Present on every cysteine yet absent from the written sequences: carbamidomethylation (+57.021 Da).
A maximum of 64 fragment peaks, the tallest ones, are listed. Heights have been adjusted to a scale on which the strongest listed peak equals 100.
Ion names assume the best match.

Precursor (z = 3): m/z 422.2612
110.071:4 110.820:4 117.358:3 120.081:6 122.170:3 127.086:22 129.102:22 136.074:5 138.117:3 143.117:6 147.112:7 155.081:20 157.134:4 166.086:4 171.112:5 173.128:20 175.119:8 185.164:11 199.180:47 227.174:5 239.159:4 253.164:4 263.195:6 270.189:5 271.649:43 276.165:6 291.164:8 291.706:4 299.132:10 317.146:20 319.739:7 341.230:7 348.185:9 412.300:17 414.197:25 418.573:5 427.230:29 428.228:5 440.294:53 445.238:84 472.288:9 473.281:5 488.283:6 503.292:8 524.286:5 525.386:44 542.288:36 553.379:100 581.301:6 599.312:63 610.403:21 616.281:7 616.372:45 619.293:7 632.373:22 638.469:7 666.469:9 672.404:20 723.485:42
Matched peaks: 147.11 is y1 | 291.16 is y3 | 348.19 is y4 | 445.24 is y5 | 542.29 is y6 | 271.65 is y6²⁺ | 599.31 is y7 | 270.19 is b2 | 341.23 is b3 | 440.29 is b4 | 553.38 is b5 | 666.47 is b6 | 723.49 is b7 | 129.10 is y1-H2O | 166.09 is y4-NH3²⁺ | 427.23 is y5-H2O | 524.29 is y6-H2O | 581.30 is y7-H2O | 253.16 is b2-NH3 | 127.09 is b2-NH3²⁺ | 412.30 is a4 | 525.39 is a5 | 638.47 is a6 | 143.12 is int AV-CO | 155.08 is int GP | 171.11 is int AV | 199.18 is int IL-CO | 227.17 is int IL | 299.13 is int PGSG
Putative peptide: LRAVILGPPGSGK [high, 99%]
Mods: none; Molecular formula: C57H101N17O15; Theoretical neutral mass: 1263.7663 Da; Matched intensity: 70%; Observed mass: 1263.762 Da; Stretches of unproven order: L1-R2, S11-G12

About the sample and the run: Sample species: Homo sapiens. The experiment used HCD for fragmentation.